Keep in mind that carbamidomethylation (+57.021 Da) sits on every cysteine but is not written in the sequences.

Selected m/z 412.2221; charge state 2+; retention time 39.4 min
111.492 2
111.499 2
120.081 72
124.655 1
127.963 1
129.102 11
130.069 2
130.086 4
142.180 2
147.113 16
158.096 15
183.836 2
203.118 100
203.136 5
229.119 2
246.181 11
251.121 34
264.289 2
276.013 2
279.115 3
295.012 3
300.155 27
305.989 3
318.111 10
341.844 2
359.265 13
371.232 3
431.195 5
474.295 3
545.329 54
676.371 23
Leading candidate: FMADLVK, 99%
Mods: none; Formula: C38H62N8O10S; Theoretical neutral mass: 822.4310 Da; Precursor error: -1.6 ppm; Bond coverage: 6 of 6; Neutral mass: 822.430 Da
Peak identities:
147.11 → y1
246.18 → y2
359.27 → y3
474.30 → y4
545.33 → y5
676.37 → y6
279.12 → b2
129.10 → y1-H2O
130.09 → y1-NH3
251.12 → a2
229.12 → int(DL)
300.16 → int(ADL)
318.11 → int(MAD)
431.20 → int(MADL)
120.08 → immonium F

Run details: The specimen is from Homo sapiens. MS2 fragmentation method: HCD.